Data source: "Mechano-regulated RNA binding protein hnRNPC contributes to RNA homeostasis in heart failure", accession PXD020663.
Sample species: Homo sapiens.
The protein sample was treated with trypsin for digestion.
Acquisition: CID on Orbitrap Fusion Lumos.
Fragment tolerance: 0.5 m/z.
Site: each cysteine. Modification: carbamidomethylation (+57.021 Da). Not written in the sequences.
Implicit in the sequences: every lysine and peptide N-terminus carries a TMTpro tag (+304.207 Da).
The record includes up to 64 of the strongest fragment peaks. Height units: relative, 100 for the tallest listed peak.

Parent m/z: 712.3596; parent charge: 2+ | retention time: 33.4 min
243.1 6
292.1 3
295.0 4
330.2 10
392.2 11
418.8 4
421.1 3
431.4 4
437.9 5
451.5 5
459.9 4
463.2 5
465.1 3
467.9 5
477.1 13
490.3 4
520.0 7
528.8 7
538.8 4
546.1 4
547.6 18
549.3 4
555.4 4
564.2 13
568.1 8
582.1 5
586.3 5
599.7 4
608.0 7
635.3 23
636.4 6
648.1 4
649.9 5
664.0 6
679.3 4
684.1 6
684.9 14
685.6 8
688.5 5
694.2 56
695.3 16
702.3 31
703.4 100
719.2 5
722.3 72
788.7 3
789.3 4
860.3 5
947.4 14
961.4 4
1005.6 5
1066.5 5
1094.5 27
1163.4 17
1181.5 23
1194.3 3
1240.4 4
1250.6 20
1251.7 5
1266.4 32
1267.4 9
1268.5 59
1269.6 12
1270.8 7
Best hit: SATASPQFSSH
P(correct): 99%
Modifications: only the fixed ones
Calculated monoisotopic mass: 1422.7064 Da
Matched intensity: 61%
Cleavages seen: 9 of 10
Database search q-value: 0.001
Protein: Sorbin and SH3 domain-containing protein 1 (SORBS1, Q9BX66)
Position in protein: 949-959
Species: Homo sapiens
Neutral mass: 1422.705 Da
Cleavage: one end was not made by the enzyme
Fragment matches: 703.4 = prec-H2O^2, 722.3 = b5, 1268.5 = b10, 702.3 = y6, 1094.5 = b8, 1181.5 = b9, 635.3 = b4, 1250.6 = b10-H2O, 1163.4 = b9-H2O, 947.4 = b7, 477.1 = y4, 564.2 = b3, 1269.6 = b10 13C, 392.2 = b1, 330.2 = y3, 243.1 = y2, 636.4 = b4 13C, 684.1 = y6-H2O, 860.3 = y8, 1066.5 = a8, 463.2 = b2, 961.4 = y9, 789.3 = y7